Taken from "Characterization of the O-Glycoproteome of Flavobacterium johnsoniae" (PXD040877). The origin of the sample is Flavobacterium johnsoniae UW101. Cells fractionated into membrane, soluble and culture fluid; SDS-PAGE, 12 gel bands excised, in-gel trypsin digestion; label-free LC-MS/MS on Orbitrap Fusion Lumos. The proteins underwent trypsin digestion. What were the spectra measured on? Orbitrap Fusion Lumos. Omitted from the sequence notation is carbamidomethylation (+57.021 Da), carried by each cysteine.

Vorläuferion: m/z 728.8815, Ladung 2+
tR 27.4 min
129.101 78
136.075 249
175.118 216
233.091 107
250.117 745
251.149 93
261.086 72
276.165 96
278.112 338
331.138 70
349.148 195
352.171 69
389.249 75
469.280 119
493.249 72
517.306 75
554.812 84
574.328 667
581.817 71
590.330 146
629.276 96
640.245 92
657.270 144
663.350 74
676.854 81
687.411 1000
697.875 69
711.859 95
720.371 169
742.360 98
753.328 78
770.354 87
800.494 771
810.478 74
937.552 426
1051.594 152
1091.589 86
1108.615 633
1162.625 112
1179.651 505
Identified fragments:
175.118	y1+ +R
276.165	y2+ +T
389.249	y3+ +I
517.306	y4+ +Q
574.328	y5+ +G
687.411	y6+ +L
800.494	y7+ +L
937.552	y8+ +H
469.280	y8++
1051.594	y9+ +N
1108.615	y10+ +G
554.812	y10++
1179.651	y11+ +A
590.330	y11++
278.112	b2+ +NY
349.148	b3+ +A
657.270	b6+ +GNH
770.354	b7+ +L
1091.589	y10-NH3+
1162.625	y11-NH3+
581.817	y11-NH3++
663.350	y12-NH3++
261.086	b2-NH3+
331.138	b3-H2O+
640.245	b6-NH3+
753.328	b7-NH3+
250.117	a2+
629.276	a6+
742.360	a7+
720.371	precursor-NH3++
251.149	int(HL)
136.075	Y immonium
Putative peptide: NYAGNHLLGQITR - confident, 99%
Chemical formula: C63H101N21O19; Calculated monoisotopic mass: 1455.7583 Da; Mass error: -6.7 ppm; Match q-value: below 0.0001; Source protein: Four helix bundle protein (Fjoh_0717, A5FM25); Protein positions: 27-39; Measured neutral mass: 1455.748 Da; Residues whose order the peaks leave open: N1-Y2